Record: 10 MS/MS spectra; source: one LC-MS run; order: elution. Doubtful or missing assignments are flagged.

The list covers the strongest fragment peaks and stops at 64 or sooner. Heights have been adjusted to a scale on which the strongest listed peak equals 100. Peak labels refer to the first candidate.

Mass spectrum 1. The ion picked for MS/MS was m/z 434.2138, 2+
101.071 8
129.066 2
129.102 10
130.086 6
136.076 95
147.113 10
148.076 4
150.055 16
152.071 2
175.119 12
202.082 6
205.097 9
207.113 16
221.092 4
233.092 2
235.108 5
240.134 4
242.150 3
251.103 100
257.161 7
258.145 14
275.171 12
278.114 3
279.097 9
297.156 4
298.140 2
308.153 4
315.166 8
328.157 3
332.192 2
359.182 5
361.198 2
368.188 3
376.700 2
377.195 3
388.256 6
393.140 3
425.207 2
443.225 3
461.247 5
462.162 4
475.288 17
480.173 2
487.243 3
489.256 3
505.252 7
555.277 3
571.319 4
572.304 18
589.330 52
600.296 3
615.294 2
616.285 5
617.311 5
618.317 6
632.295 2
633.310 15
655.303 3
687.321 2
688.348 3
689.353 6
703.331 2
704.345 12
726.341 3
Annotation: 147.113 y1 +K | 275.171 y2 +Q | 332.192 y3 +G | 589.330 y6 +ISG | 376.700 y7^2+ +Y | 279.097 b2 +DY | 129.102 y1-H2O | 130.086 y1-NH3 | 257.161 y2-H2O | 258.145 y2-NH3 | 315.166 y3-NH3 | 571.319 y6-H2O | 572.304 y6-NH3 | 368.188 y7-NH3^2+ | 251.103 a2 | 425.207 parent-H2O^2+ | 202.082 SGG internal | 101.071 Imm-Q | 136.076 Imm-Y
Candidate: DYISGGQK
Estimated probability: 70%
Neutral mass: 866.413 Da

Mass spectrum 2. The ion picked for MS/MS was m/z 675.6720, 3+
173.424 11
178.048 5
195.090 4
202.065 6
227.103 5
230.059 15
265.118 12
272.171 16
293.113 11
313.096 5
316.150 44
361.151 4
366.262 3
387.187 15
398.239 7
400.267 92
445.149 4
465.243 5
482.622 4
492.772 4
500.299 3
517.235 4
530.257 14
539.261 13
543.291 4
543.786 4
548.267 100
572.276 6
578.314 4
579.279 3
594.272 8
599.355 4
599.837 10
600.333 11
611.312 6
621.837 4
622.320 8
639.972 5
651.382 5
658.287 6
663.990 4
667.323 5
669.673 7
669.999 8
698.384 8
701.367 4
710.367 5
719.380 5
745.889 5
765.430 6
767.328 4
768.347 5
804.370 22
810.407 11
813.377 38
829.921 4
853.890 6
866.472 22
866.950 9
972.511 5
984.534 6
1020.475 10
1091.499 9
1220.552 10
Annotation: no ion series assigned
Candidate: no confident match
Neutral mass: 2023.994 Da

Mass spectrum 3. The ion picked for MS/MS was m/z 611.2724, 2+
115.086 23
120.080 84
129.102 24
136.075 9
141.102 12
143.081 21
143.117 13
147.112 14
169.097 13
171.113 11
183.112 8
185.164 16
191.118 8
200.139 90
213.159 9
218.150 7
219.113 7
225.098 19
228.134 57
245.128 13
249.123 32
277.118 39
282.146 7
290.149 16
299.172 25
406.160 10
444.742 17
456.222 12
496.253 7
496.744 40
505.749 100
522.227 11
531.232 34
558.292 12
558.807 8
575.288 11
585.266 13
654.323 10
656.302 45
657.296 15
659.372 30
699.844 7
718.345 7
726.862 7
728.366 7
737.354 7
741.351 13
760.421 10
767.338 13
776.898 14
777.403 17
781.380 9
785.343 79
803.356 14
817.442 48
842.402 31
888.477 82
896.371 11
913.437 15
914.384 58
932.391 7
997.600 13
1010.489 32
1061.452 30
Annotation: no ion series assigned
Candidate: not identified
Neutral mass: 1220.530 Da
Seems to contain ions of: LVPATSSAGYTR, 2+, precursor 611.82. Ions: 213.159 b2 | 496.253 y4 | 654.323 y6 | 741.351 y7 | 842.402 y8 | 913.437 y9 | 1010.489 y10

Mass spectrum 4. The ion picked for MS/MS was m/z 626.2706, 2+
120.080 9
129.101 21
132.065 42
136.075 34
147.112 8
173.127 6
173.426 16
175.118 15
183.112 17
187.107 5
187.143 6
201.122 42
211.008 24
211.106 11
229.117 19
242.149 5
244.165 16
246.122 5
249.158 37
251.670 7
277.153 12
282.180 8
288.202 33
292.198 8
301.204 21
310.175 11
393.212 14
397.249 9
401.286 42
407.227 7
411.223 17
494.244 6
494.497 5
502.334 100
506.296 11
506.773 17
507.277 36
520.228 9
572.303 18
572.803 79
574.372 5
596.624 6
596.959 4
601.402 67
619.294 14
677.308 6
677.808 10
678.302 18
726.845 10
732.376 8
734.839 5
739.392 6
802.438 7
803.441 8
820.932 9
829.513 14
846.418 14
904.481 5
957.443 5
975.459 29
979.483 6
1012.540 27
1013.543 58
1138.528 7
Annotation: no ion series assigned
Candidate: none found
Neutral mass: 1250.527 Da
Seems to contain ions of: LYENIVDEEK, 2+, precursor 626.31. Ions: 147.112 y1 | 277.153 b2 | 520.228 y4 | 619.294 y5 | 732.376 y6 | 846.418 y7 | 975.459 y8 | 1138.528 y9

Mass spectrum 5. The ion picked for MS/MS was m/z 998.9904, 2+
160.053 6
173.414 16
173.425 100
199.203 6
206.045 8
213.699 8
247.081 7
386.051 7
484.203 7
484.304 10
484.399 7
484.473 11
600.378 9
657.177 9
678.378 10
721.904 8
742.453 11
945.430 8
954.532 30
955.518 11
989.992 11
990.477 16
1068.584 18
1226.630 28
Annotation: 600.378 y5 | 742.453 y7 +AA | 954.532 y9 +PD | 1068.584 y10 +N | 1226.630 y12 +GT | 989.992 parent-H2O^2+ | 990.477 parent-NH3^2+
Candidate: YYNDSKGTNPDAAIQALR
Estimated probability: 90%
Calculated monoisotopic mass: 1995.9650 Da
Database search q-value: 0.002
Neutral mass: 1995.966 Da

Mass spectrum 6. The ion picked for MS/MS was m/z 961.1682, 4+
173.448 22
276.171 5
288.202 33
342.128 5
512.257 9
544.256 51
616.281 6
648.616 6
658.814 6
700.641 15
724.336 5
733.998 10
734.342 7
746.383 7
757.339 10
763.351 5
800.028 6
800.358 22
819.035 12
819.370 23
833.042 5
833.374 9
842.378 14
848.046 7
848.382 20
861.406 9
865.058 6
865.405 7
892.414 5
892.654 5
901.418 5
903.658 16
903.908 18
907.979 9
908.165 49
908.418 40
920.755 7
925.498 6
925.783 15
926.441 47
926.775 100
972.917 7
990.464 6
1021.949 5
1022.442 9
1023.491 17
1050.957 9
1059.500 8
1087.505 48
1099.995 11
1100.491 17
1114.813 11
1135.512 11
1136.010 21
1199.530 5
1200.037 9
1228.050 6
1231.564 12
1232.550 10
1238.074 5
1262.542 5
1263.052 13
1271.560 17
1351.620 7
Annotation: no ion series assigned
Candidate: none found
Neutral mass: 3840.644 Da

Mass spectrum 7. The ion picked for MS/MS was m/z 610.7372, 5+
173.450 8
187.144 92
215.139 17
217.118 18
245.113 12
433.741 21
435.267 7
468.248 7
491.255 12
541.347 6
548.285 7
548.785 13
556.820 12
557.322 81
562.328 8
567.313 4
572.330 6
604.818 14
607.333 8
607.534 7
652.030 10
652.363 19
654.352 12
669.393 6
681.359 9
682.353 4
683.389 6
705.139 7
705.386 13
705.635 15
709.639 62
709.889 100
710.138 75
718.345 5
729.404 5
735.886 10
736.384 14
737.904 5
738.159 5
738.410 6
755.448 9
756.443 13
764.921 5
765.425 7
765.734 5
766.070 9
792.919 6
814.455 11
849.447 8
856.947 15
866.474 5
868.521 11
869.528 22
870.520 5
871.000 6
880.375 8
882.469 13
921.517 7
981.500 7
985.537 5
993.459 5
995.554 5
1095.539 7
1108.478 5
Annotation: no ion series assigned
Candidate: no reliable match
Neutral mass: 3048.650 Da

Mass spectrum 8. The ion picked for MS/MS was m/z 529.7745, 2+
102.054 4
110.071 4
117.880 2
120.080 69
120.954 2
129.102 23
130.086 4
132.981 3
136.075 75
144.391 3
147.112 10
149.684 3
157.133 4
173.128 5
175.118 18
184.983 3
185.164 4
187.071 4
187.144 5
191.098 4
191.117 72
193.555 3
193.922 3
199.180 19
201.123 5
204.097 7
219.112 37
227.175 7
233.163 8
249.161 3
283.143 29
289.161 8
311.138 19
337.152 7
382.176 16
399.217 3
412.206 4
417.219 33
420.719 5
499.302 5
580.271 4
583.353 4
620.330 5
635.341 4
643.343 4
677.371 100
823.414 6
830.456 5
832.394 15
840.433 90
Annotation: 175.118 y1 +R | 289.161 y2 +N | 417.219 y3 +Q | 677.371 y5 +FI | 840.433 y6 +Y | 420.719 y6^2+ | 219.112 b2 +AF | 382.176 b3 +Y | 823.414 y6-NH3 | 412.206 y6-NH3^2+ | 191.117 a2 | 283.143 FY-CO internal | 311.138 FY internal | 120.080 Imm-F | 136.075 Imm-Y
Candidate: AFYFIQNR
Estimated probability: 65%
Neutral mass: 1057.534 Da

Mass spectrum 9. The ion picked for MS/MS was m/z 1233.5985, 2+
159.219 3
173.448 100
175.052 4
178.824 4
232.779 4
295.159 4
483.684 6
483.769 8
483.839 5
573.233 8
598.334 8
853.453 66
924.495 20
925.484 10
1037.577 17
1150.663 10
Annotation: 598.334 y6 | 853.453 y9 +PAS | 924.495 y10 +A | 1037.577 y11 +L | 1150.663 y12 +I | 573.233 b5-H2O
Candidate: EFDQAFSNYDVILAPASPGTAPR
Estimated probability: 60%
Neutral mass: 2465.182 Da

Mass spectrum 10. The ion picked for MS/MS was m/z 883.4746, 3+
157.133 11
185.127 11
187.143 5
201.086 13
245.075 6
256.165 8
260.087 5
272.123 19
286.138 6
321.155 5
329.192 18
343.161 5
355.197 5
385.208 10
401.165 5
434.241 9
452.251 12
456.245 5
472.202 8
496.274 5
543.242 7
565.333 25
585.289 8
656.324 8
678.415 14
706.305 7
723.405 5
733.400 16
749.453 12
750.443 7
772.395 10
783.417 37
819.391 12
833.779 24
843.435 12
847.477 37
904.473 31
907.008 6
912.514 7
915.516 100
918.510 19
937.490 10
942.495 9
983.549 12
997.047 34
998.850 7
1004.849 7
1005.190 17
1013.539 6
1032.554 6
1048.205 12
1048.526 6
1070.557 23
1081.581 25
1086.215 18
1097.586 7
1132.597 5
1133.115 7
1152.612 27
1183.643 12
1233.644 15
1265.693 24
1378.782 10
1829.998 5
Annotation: no ion series assigned
Candidate: unknown
Neutral mass: 2647.402 Da

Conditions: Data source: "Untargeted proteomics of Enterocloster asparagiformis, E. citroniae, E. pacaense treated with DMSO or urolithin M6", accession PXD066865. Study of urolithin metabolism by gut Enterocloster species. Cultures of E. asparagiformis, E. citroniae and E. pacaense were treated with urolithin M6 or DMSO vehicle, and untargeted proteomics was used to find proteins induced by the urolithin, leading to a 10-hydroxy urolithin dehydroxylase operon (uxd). Anaerobic cultures treated 4 h with 50 µM urolithin M6 or DMSO; cells pelleted, PBS-washed, sonicated in Tris/NaCl lysis buffer with protease inhibitors; soluble proteins analysed by untargeted LC-MS/MS on an Orbitrap Fusion. Sample details: material: cell lysate; treatment: vehicle (DMSO); time: 4 h. The peptides come from proteins digested with trypsin. The mass spectrometer used for acquisition was Orbitrap Fusion.